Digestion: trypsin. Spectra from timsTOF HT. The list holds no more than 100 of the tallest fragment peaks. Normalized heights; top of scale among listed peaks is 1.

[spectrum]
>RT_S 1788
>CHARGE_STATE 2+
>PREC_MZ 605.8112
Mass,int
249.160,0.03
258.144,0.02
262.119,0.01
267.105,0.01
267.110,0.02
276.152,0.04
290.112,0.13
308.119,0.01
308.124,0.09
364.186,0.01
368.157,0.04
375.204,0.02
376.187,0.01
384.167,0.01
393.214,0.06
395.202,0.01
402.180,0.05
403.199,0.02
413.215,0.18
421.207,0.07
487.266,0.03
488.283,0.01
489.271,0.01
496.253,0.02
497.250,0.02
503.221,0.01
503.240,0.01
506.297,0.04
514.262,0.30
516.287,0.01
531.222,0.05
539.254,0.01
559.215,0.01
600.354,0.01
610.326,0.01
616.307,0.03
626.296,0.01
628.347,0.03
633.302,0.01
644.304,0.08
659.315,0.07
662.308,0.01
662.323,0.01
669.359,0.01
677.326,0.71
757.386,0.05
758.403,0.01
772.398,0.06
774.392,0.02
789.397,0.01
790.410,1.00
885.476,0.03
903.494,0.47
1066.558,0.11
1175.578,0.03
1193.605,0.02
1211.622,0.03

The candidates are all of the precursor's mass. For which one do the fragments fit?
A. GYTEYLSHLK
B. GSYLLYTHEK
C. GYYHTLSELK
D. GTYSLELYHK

Option B. Matched ions (b and y): 0 for A, 9 for B, 0 for C and 0 for D.

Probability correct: 0.99
Peak identities: y2 (276.152), y3 (413.215), y4 (514.262), y5 (677.326), y6 (790.410), y7 (903.494), y8 (1066.558), b3 (308.124), b4 (421.207), y2-18 (258.144), y3-18 (395.202), y4-18 (496.253), y5-18 (659.315), y6-18 (772.398), y7-18 (885.476), b3-18 (290.112), b4-18 (403.199), b5-18 (516.287), a4 (393.214), internal HE (267.110), internal SYL (364.186), internal THE (368.157), internal YTH-18 (384.167), internal YTH (402.180), internal YTHE (531.222)